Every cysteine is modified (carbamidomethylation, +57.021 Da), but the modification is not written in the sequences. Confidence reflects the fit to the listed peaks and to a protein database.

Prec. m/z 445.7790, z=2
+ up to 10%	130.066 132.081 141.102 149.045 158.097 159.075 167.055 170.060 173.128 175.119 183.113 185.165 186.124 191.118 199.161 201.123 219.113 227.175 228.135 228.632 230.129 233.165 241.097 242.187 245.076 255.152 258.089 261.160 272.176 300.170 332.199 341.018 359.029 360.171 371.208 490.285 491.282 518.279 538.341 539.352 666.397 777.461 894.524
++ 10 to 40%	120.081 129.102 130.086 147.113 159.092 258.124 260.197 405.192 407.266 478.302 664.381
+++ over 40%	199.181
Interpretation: IIWAFIK
Conf.: 0.99
Monoisotopic mass: 889.5426 Da
Mass error: +1.0 ppm
Share of listed intensity explained: 82%
Cleavages seen: 6 of 6
Precursor neutral mass: 889.543 Da
Peak annotations: 147.113 (y_1); 260.197 (y_2); 407.266 (y_3); 478.302 (y_4); 664.381 (y_5); 777.461 (y_6); 227.175 (b_2); 129.102 (y_1-H2O); 130.086 (y_1-NH3); 242.187 (y_2-H2O); 199.181 (a_2); 191.118 (int AF-CO); 219.113 (int AF); 230.129 (int WA-CO); 233.165 (int FI-CO); 258.124 (int WA); 261.160 (int FI); 272.176 (int IW-CO); 300.170 (int IW); 332.199 (int AFI); 371.208 (int IWA); 405.192 (int WAF); 518.279 (int IWAF); 120.081 (immonium F); 159.092 (immonium W)

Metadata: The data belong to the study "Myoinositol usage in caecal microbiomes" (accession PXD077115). The sample under study is from Gallus gallus. Experimental condition: material: enrichment culture cell pellet from caecal digesta; treatment: 13C-labelled myo-inositol, 1 mM; dose: 1 mM; time: 8 hour incubation; medium: anaerobic minimal medium, 39 °C. The digestion used trypsin. Note that the data were acquired on Q Exactive HF with HCD fragmentation.